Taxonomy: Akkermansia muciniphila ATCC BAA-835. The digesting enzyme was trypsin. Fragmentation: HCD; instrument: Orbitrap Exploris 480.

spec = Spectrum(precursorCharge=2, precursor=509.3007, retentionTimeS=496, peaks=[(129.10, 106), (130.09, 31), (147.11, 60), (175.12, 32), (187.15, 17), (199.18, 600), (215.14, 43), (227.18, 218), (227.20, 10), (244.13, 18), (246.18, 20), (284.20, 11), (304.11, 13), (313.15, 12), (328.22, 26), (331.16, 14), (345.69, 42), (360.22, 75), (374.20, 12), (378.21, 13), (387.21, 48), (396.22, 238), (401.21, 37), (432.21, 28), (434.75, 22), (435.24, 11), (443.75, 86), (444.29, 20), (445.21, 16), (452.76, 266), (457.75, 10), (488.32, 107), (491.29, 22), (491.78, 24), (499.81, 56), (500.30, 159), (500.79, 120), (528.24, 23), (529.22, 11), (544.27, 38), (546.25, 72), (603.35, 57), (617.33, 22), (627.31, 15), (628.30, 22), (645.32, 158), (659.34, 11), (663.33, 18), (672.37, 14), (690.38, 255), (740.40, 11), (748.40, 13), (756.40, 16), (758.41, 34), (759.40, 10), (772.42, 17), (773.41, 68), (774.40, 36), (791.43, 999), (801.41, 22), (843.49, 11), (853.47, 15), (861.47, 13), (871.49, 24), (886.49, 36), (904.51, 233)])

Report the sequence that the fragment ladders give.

Precursor m/z 509.3007 at 2+ works out to 1016.587 Da neutral mass.

The y series goes from the C-terminus, and its starting value is water plus a proton (19.018):
y1 147.11: +128.09 = K
y2 246.18: +99.07 = V
y3 360.22: +114.04 = N
y4 488.32: +128.10 = K
y5 603.35: +115.03 = D
y6 690.38: +87.03 = S
y7 791.43: +101.05 = T
y8 904.51: +113.08 = L/I
Mass difference, last y ion to MH+: 113.08 = L/I

b-ion ladder, read starting at the N-terminus, from a single proton (1.007):
b2 227.18: +226.17 = possibly L/I + L/I
b3 328.22: +101.04 = T
b ion 772.42: +444.20 = an unread stretch
b ion 871.49: +99.07 = V
MH+ minus water minus the last b ion: 128.09 = K

Matched peptide: ILTSDKNVK. Calculated mass: 1016.587 Da. The steps do not tell L from I, so the letters chosen there are not shown by the ladders.

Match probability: 0.99
Fragment annotation:
| m/z | ion |
|---|---|
| 129.10 | y1-H2O |
| 130.09 | y1-NH3 |
| 147.11 | y1 |
| 187.15 | int. LT-CO |
| 199.18 | a2 |
| 215.14 | int. LT |
| 227.18 | b2 |
| 244.13 | int. DK |
| 246.18 | y2 |
| 304.11 | int. TSD |
| 313.15 | int. SDK-H2O |
| 328.22 | b3 |
| 331.16 | int. SDK |
| 345.69 | y6 2+ |
| 360.22 | y3 |
| 387.21 | y7-H2O 2+ |
| 396.22 | y7 2+ |
| 432.21 | int. TSDK |
| 443.75 | y8-H2O 2+ |
| 445.21 | int. SDKN |
| 452.76 | y8 2+ |
| 488.32 | y4 |
| 500.30 | precursor-H2O 2+ |
| 500.79 | precursor-NH3 2+ |
| 603.35 | y5 |
| 672.37 | y6-H2O |
| 690.38 | y6 |
| 772.42 | b7 |
| 773.41 | y7-H2O |
| 774.40 | y7-NH3 |
| 791.43 | y7 |
| 843.49 | a8 |
| 853.47 | b8-H2O |
| 871.49 | b8 |
| 904.51 | y8 |